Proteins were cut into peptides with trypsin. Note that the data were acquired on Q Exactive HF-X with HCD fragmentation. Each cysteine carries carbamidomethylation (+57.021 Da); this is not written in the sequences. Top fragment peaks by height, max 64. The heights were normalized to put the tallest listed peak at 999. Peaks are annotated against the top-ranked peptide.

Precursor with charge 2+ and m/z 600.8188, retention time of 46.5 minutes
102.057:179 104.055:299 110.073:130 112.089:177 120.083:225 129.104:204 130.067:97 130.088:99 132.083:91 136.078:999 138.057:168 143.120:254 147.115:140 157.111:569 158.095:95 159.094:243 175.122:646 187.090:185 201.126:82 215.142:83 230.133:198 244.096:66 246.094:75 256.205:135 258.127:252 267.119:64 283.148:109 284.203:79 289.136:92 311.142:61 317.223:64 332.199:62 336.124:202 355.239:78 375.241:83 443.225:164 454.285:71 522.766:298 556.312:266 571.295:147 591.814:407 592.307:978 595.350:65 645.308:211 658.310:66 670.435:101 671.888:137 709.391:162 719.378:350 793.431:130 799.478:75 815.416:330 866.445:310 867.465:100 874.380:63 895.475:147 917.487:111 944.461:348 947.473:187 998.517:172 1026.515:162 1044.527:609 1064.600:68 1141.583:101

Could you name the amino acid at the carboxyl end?
Arginine (R).

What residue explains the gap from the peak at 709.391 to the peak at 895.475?
The step is 186.084; tryptophan (W) has residue mass 186.079 and matches it.

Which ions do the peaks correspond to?
- y1, 175.122
- y7, 947.473
- y8, 1044.527
- y8++, 522.766
- b5, 595.350
- b6, 709.391
- b7, 895.475
- b8, 1026.515
- y1-H2O, 157.111
- y1-NH3, 158.095
- y2-NH3, 289.136
- a8, 998.517
- parent-H2O++, 591.814
- parent-NH3++, 592.307
- imm. M, 104.055
- imm. R-NH3, 112.089
- imm. W, 159.094

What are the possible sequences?
1. RPPLMNWMR, 99%
Likely interfering peptide: DGYFYIMHR (2+, m/z 601.29): b3 336.124, y3 443.225, y4 556.312, y5 719.378, y6 866.445